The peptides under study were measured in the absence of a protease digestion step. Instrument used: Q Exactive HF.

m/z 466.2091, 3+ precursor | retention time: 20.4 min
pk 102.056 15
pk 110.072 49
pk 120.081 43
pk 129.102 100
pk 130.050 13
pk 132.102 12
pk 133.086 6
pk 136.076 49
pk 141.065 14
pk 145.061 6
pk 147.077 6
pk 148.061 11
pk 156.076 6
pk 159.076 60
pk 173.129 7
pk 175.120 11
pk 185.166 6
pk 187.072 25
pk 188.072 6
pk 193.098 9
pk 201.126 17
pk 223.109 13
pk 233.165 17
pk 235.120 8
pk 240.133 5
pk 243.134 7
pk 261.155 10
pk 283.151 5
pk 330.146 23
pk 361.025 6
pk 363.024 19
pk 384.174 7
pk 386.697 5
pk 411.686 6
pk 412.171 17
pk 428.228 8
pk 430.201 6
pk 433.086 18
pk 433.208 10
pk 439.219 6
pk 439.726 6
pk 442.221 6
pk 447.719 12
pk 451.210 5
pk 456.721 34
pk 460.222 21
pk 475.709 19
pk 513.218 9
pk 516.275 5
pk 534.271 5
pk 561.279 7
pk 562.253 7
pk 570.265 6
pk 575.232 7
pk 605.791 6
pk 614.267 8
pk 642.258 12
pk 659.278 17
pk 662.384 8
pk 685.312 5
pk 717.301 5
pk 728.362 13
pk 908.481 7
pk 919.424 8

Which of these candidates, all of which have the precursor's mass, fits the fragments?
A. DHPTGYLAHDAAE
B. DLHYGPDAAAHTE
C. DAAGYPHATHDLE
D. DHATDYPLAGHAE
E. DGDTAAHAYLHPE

DAAGYPHATHDLE, option C.

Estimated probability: 99%
Fragment assignments: {"y1": 148.06, "y2": 261.16, "y4": 513.22, "y5": 614.27, "y6": 685.31, "y7^2": 411.69, "y8": 919.42, "y8^2": 460.22, "y10^2": 570.27, "y11^2": 605.79, "b2": 187.07, "b6": 575.23, "y1-H2O": 130.05, "y2-H2O": 243.13, "y8-H2O^2": 451.21, "a2": 159.08, "E immonium": 102.06, "H immonium": 110.07, "Y immonium": 136.08, "b2+i": 188.07}